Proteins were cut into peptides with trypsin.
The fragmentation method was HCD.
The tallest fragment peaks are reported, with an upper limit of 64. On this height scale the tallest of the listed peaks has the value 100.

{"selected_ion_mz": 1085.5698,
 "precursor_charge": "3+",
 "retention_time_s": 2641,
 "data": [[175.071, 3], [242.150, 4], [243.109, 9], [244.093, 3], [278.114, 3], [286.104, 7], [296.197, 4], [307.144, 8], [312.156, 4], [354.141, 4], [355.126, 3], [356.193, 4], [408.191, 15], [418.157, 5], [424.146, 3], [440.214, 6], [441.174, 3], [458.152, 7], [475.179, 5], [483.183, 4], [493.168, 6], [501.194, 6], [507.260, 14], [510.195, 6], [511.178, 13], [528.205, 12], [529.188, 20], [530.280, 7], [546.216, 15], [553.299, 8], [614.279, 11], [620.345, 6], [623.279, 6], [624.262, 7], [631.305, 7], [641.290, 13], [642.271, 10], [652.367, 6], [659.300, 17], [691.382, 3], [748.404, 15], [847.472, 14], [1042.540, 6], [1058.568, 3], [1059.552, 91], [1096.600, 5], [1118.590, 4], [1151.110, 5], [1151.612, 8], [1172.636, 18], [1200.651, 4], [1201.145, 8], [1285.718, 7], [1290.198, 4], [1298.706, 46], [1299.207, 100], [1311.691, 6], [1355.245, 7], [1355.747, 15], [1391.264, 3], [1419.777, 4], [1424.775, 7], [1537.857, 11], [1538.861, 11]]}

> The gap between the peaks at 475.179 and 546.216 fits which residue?
Here the gap is 71.037, a match for alanine (A) with its residue mass of 71.037.

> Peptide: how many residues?
31 residues long.

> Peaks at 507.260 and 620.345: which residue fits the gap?
Peak-to-peak difference 113.085; matches leucine or isoleucine (L/I), residue mass 113.084.

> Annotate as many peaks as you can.
175.071: b2, 242.150: int(QL), 243.109: int(NGA), 244.093: int(EN), 286.104: b3-H2O, 296.197: int(PVV), 307.144: y2, 312.156: int(PDV), 356.193: int(NGAL), 408.191: y3, 418.157: b4, 440.214: int(PDVGA), 458.152: b5-NH3, 475.179: b5, 507.260: y4, 528.205: b6-H2O, 529.188: b6-NH3, 530.280: y10++, 546.216: b6, 553.299: int(PDVGAI), 620.345: y5, 631.305: a7, 641.290: b7-H2O, 642.271: b7-NH3, 659.300: b7, 691.382: y6, 748.404: y7, 847.472: y8, 1059.552: y10, 1151.110: y21++, 1151.612: y21++ M+1, 1172.636: y11, 1200.651: y22++, 1201.145: y22++ M+1, 1285.718: y12, 1290.198: y24-NH3++, 1298.706: y24++, 1299.207: y24++ M+1, 1355.245: y25++, 1355.747: y25++ M+1

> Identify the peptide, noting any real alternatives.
{"SSENGALPVVSVVRETESQLLPDVGAIVTC(+57.02)K": "high"}